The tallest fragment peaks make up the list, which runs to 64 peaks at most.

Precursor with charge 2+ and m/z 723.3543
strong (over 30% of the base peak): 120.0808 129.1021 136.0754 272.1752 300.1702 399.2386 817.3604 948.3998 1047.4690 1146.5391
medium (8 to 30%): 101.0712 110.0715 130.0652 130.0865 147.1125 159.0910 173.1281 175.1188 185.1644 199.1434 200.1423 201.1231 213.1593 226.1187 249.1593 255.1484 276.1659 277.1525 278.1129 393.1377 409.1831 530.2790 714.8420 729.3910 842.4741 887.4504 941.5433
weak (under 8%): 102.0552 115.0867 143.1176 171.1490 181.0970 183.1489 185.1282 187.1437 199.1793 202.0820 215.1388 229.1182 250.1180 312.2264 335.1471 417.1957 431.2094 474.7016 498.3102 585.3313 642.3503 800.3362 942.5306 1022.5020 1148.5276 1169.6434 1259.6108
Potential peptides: {"WLVVMPQQEC(+57.02)R": "99%"}
Formula: C63H100N18O17S2
Calculated monoisotopic mass: 1444.6955 Da
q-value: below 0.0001
Protein: Prolyl endopeptidase (A0A7M7LLY6)
Position in protein: 323-333
Neutral mass: 1444.694 Da
Peak annotations:
y6: 817.3604
b2: 300.1702
a2: 272.1752
y9: 1146.5391
y8: 1047.4690
y7: 948.3998
b3: 399.2386
imm(W): 159.0910
y1: 175.1188
p-NH3^2: 714.8420
int. LV: 213.1593
int. LV-CO: 185.1644
y6^2: 409.1831
int. VV: 199.1434
imm(Q): 101.0712
int. PQ: 226.1187
b4: 498.3102
y10: 1259.6108
y2: 335.1471
int. VV-CO: 171.1490
int. LVV: 312.2264
imm(E): 102.0552
y7^2: 474.7016
y6-NH3: 800.3362
Probable co-eluting peptide: NYDIVLSPQEIR (2+), giving b2 278.1129, b3 393.1377, y6 729.3910, y7 842.4741, y8 941.5433, y10 1169.6434

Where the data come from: The material is from Nasonia vitripennis. Protease: trypsin. MS/MS acquired on Q Exactive HF.